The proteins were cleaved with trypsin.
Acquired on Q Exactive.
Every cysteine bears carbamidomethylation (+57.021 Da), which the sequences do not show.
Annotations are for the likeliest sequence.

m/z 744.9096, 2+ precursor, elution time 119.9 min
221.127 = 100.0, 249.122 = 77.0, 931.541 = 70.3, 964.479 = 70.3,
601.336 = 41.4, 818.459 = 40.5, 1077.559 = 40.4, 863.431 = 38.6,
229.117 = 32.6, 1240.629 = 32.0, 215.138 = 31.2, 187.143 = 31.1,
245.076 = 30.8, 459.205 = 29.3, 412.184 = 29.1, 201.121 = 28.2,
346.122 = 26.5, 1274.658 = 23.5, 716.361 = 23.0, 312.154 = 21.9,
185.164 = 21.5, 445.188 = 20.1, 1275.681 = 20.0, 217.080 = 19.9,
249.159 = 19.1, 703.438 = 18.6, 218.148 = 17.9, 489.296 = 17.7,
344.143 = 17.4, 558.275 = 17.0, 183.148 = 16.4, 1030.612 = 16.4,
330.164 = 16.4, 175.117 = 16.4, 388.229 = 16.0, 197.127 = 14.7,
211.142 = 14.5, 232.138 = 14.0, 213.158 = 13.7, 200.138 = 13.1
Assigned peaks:
y2 218.148
y5 489.296
y7 703.438
y8 818.459
y9 931.541
y10 1030.612
b2 215.138
b3 330.164
b4 459.205
b5 558.275
y2-H2O 200.138
y2-NH3 201.121
b2-H2O 197.127
b3-H2O 312.154
a2 187.143
DEV internal 344.143
TDE internal 346.122
TDEV internal 445.188
Best hit: LTDEVIDTLTAVAK 0.99
Monoisotopic mass: 1487.8083 Da; Share of listed intensity explained: 39%; Cleavages seen: 8 of 13; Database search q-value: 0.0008; Measured neutral mass: 1487.805 Da